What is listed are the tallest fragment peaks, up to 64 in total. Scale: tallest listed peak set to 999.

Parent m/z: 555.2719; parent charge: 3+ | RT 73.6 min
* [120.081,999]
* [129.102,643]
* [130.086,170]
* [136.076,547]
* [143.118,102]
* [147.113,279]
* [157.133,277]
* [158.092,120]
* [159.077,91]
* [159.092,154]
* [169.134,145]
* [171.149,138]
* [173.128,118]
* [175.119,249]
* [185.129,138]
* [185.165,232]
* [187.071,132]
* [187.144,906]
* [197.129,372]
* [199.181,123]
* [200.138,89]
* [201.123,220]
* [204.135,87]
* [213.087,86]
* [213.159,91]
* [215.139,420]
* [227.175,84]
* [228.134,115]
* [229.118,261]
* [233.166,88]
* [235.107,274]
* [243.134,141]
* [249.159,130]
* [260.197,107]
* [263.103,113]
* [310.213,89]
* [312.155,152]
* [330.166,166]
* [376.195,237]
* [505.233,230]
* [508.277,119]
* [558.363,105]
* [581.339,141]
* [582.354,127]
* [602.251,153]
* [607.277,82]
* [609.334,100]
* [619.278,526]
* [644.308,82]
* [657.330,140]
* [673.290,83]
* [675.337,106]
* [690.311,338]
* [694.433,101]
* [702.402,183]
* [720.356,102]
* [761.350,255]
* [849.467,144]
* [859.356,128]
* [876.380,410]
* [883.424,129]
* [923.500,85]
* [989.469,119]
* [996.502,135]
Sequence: TILDTMIDAANESNR
Conf.: 99%
Monoisotopic mass: 1662.7883 Da
Intensity explained: 40%
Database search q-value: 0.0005
Annotation:
* [120.081,999] "n/a"
* [129.102,643] "n/a"
* [130.086,170] "n/a"
* [136.076,547] "n/a"
* [143.118,102] "n/a"
* [147.113,279] "n/a"
* [157.133,277] "n/a"
* [158.092,120] "y1-NH3+"
* [159.077,91] "n/a"
* [159.092,154] "n/a"
* [169.134,145] "n/a"
* [171.149,138] "n/a"
* [173.128,118] "n/a"
* [175.119,249] "y1+"
* [185.129,138] "n/a"
* [185.165,232] "n/a"
* [187.071,132] "n/a"
* [187.144,906] "a2+"
* [197.129,372] "b2-H2O+"
* [199.181,123] "n/a"
* [200.138,89] "n/a"
* [201.123,220] "n/a"
* [204.135,87] "n/a"
* [213.087,86] "n/a"
* [213.159,91] "n/a"
* [215.139,420] "b2+"
* [227.175,84] "n/a"
* [228.134,115] "n/a"
* [229.118,261] "n/a"
* [233.166,88] "n/a"
* [235.107,274] "n/a"
* [243.134,141] "n/a"
* [249.159,130] "n/a"
* [260.197,107] "n/a"
* [263.103,113] "n/a"
* [310.213,89] "b3-H2O+"
* [312.155,152] "internal LDT-H2O"
* [330.166,166] "internal LDT"
* [376.195,237] "y3+"
* [505.233,230] "y4+"
* [508.277,119] "n/a"
* [558.363,105] "n/a"
* [581.339,141] "n/a"
* [582.354,127] "n/a"
* [602.251,153] "y5-NH3+"
* [607.277,82] "n/a"
* [609.334,100] "n/a"
* [619.278,526] "y5+"
* [644.308,82] "n/a"
* [657.330,140] "b6-H2O+"
* [673.290,83] "y6-NH3+"
* [675.337,106] "b6+"
* [690.311,338] "y6+"
* [694.433,101] "n/a"
* [702.402,183] "n/a"
* [720.356,102] "n/a"
* [761.350,255] "y7+"
* [849.467,144] "n/a"
* [859.356,128] "y8-NH3+"
* [876.380,410] "y8+"
* [883.424,129] "n/a"
* [923.500,85] "n/a"
* [989.469,119] "y9+"
* [996.502,135] "n/a"

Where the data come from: Sample organism: Maribacter sp. MAR_2009_72. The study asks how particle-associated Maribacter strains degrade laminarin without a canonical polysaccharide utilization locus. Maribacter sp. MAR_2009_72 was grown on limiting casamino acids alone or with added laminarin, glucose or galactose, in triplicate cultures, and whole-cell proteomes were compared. Sample conditions: strain: MAR_2009_72 (DSM 29384); material: cells; medium: HaHa_100V with 0.3 g/L casamino acids; treatment: galactose; dose: 2 g/L; time: harvest at OD600 0.25. Digestion protease: trypsin. Instrument and fragmentation method: Q Exactive HF, HCD.